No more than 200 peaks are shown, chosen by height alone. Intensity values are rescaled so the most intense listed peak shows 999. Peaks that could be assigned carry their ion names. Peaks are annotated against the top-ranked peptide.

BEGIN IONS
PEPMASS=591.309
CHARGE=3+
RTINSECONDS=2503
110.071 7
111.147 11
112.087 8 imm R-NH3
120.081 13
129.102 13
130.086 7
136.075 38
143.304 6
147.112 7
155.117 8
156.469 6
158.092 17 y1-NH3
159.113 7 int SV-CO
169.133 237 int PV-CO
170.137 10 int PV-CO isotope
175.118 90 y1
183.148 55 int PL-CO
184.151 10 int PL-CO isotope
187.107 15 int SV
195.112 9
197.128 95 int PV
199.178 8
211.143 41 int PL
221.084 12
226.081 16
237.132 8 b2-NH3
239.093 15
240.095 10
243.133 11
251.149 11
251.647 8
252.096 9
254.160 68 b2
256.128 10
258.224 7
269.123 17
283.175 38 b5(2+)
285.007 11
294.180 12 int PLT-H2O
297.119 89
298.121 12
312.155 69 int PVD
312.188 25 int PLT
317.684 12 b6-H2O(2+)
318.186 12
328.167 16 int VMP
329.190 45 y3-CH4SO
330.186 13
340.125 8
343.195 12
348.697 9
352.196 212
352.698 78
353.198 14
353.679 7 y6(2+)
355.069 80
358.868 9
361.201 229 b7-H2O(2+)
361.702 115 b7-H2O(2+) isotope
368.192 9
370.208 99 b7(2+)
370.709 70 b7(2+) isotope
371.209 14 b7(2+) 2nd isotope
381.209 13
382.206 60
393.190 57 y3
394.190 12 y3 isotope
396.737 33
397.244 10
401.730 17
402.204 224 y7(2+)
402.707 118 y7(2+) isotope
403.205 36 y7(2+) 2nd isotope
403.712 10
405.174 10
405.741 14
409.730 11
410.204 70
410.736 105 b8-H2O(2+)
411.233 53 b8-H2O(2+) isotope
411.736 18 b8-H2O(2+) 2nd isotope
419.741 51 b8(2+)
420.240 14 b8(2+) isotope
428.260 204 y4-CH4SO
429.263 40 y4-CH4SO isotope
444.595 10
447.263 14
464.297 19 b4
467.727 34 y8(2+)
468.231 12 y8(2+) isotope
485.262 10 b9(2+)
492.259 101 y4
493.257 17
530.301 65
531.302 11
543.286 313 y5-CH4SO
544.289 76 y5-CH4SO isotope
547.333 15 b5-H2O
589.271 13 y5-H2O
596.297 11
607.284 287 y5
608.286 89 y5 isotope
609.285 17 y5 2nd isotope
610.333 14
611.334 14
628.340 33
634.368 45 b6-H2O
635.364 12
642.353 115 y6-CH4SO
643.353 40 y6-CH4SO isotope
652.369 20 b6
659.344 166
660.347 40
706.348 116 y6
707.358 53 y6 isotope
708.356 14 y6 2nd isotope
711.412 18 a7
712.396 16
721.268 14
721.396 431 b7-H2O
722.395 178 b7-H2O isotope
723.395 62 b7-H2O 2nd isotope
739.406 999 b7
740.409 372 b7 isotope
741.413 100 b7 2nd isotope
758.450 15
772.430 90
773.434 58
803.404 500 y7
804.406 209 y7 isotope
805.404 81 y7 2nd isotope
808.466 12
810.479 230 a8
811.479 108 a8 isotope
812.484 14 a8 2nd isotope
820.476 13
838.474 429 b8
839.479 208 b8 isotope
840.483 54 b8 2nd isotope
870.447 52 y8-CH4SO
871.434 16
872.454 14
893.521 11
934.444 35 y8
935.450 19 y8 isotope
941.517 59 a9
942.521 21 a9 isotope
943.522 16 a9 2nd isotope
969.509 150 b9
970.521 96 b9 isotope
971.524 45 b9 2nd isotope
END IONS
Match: PRPLTSSVMPVDVAM[Oxidation]R
Reliability: secure, 99%
Modified residues: oxidation on M15; Intensity explained: 83%; Cleavages seen: 12 of 15; Species: Homo sapiens

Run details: Sample: Homo sapiens. Fragmentation was done with HCD.